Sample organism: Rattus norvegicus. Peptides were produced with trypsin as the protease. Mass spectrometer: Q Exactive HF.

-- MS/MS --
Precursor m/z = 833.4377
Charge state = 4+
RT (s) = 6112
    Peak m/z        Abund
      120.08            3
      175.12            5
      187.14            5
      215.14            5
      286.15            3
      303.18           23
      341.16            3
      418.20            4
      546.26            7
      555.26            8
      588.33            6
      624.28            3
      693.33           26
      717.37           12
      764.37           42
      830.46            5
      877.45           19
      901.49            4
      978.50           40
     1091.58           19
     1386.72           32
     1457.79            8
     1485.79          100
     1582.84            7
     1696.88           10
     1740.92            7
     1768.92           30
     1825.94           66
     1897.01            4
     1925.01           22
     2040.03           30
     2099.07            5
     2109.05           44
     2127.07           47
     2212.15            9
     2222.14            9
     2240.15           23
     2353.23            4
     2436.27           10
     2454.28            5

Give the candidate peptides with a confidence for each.
[TMTpro]-PADEIAVDRDVPWGVDSLITLAFQDQR
Assignment confidence: very high
Also possible: none found

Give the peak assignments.
120.08 (immonium F); 175.12 (y(1)); 187.14 (internal IT-CO); 215.14 (internal IT); 286.15 (y(2)-NH3); 303.18 (y(2)); 341.16 (internal PWG); 418.20 (y(3)); 546.26 (y(4)); 555.26 (internal PWGVD); 588.33 (b(3)); 693.33 (y(5)); 717.37 (b(4)); 764.37 (y(6)); 830.46 (b(5)); 877.45 (y(7)); 901.49 (b(6)); 978.50 (y(8)); 1091.58 (y(9)); 1386.72 (b(10)); 1457.79 (a(11)); 1485.79 (b(11)); 1582.84 (b(12)); 1740.92 (a(13)); 1768.92 (b(13)); 1825.94 (b(14)); 1897.01 (a(15)); 1925.01 (b(15)); 2040.03 (b(16)); 2099.07 (a(17)); 2109.05 (b(17)-H2O); 2127.07 (b(17)); 2212.15 (a(18)); 2222.14 (b(18)-H2O); 2240.15 (b(18)); 2353.23 (b(19)); 2436.27 (b(20)-H2O); 2454.28 (b(20))

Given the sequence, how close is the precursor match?
Error 0.0 ppm vs. calculated m/z 833.4377.

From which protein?
Fascin (Fscn1, P85845), residues 159 to 185.

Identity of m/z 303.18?
For m/z 303.18, the assignment is y(2): the last 2 residues (QR), charge 1+.